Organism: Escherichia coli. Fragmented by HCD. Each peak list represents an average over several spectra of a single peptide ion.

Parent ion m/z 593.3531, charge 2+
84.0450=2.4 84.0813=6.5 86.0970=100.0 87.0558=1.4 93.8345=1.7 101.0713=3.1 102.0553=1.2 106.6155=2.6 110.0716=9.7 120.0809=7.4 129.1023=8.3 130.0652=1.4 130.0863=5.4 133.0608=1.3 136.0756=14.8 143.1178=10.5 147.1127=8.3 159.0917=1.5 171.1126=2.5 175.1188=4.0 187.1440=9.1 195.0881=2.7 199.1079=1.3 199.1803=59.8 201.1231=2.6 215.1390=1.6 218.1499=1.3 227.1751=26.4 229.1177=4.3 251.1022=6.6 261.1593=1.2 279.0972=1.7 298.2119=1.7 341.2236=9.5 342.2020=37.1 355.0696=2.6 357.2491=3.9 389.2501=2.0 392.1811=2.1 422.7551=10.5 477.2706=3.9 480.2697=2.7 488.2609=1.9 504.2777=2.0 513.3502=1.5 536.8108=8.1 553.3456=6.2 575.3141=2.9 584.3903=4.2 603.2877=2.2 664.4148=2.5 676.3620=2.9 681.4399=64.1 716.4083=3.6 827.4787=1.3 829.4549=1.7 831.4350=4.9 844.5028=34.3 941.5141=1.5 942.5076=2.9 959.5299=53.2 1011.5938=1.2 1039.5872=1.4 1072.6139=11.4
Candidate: ILDYPARPLK
Match probability: 0.99
Other candidates: none
Chemical formula: C56H92N14O14
Calculated monoisotopic mass: 1184.6917 Da
Explained intensity: 83%
Source protein: Sulfite reductase [NADPH] hemoprotein beta-component (cysI, P17846)
Peaks accounted for: 84.0813 imm K-NH3, 86.0970 imm L/I, 129.1023 y1-H2O+, 130.0863 y1-NH3+, 136.0756 imm Y, 147.1127 y1+, 199.1803 a2+, 201.1231 int LD-CO, 227.1751 b2+, 229.1177 int LD, 251.1022 int DY-CO, 279.0972 int DY, 341.2236 y6++, 342.2020 b3+, 357.2491 y3+, 392.1811 int LDY, 422.7551 y7++, 480.2697 y8++, 488.2609 int YPAR, 513.3502 y4+, 536.8108 y9++, 584.3903 y5+, 664.4148 y6-NH3+, 681.4399 y6+, 827.4787 y7-NH3+, 829.4549 b7+, 844.5028 y7+, 941.5141 y8-H2O+, 942.5076 y8-NH3+, 959.5299 y8+, 1011.5938 a9+, 1039.5872 b9+, 1072.6139 y9+